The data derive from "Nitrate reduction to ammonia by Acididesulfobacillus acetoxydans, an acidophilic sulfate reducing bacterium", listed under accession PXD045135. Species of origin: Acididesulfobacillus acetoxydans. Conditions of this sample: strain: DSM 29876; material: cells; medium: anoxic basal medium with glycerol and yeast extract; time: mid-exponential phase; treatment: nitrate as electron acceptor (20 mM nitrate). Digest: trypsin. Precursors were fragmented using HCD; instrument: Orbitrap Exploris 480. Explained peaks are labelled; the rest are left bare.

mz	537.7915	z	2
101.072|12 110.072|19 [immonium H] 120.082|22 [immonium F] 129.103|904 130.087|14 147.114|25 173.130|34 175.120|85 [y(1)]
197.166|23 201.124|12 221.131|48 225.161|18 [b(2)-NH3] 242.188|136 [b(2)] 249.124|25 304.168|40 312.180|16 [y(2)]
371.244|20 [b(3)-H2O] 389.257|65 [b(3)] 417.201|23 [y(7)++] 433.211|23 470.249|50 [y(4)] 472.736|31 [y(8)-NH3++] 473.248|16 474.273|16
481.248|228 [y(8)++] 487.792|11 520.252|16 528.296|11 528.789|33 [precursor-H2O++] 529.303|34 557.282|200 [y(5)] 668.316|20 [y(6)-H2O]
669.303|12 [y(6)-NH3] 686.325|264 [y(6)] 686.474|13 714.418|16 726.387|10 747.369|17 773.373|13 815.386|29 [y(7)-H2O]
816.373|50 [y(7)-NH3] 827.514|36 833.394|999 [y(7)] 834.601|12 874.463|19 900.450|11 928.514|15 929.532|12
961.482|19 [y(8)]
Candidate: LKFESGTHR, probability 99%
Molecular formula: C47H75N15O14
Calculated monoisotopic mass: 1073.5618 Da
Precursor mass error: +6.2 ppm
Intensity explained: 62%
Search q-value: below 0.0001
Protein: Peptide chain release factor 1 (prfA, A0A8S0XAE8)
Protein positions: 174-182
Protein's organism: Acididesulfobacillus acetoxydans